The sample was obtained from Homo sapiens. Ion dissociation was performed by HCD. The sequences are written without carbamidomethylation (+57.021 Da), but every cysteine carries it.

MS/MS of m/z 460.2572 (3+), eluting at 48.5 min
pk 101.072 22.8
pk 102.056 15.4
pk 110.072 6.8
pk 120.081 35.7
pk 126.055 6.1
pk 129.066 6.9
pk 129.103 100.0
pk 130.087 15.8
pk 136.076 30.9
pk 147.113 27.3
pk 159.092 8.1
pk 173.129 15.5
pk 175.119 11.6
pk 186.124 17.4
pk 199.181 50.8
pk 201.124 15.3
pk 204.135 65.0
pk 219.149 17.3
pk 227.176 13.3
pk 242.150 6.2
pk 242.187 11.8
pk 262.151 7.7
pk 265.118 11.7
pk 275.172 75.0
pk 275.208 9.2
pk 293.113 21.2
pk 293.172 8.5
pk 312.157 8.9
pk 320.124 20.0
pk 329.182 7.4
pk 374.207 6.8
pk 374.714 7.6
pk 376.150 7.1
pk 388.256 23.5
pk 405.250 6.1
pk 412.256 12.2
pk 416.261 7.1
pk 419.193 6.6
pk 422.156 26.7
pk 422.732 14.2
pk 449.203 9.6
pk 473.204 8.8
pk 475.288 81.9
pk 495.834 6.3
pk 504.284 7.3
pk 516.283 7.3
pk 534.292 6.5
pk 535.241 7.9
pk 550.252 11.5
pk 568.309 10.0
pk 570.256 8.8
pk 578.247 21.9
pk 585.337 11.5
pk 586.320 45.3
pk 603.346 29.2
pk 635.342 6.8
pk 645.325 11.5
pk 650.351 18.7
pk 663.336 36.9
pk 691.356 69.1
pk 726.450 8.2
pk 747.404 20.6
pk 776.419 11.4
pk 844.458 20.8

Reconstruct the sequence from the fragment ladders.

The precursor is at m/z 460.2572, its charge is 3+, and its neutral mass is 1377.750 Da.

y ions read from the C-terminal end; the starting point is water plus a proton (19.018):
y1 147.113: +128.095 = K
y2 204.135: +57.022 = G
y3 275.172: +71.037 = A
y4 388.256: +113.084 = L/I
y5 475.288: +87.032 = S
y6 603.346: +128.058 = Q
Delta (MH+ - last y): 775.41 = a gap of unknown composition

The b ions, taken from the N-terminus, build up from a proton (1.007):
b2 242.187: +241.180 = possibly K + L/I
b3 405.250: +163.063 = Y
b4 534.292: +129.042 = E
b5 663.336: +129.044 = E
b6 776.419: +113.083 = L/I

That gives {241.180}YEELQSLAGK; these steps do not settle the rest. Each L may be isoleucine.

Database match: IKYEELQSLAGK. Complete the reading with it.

IK weighs 241.179, for the gap of 241.180.
Whole peptide: calculated 1377.750 Da, measured 1377.750.

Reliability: firm
Identified fragments:
101.072 Q immonium
102.056 E immonium
129.103 y1-H2O
130.087 y1-NH3
136.076 Y immonium
147.113 y1
186.124 y2-H2O
204.135 y2
242.150 internal LAG
242.187 b2
275.172 y3
293.172 y6-H2O^2
329.182 internal LQS
388.256 y4
405.250 b3
422.156 internal YEE
475.288 y5
516.283 b4-H2O
534.292 b4
535.241 internal YEEL
550.252 internal KYEE
585.337 y6-H2O
586.320 y6-NH3
603.346 y6
635.342 a5
645.325 b5-H2O
663.336 b5
776.419 b6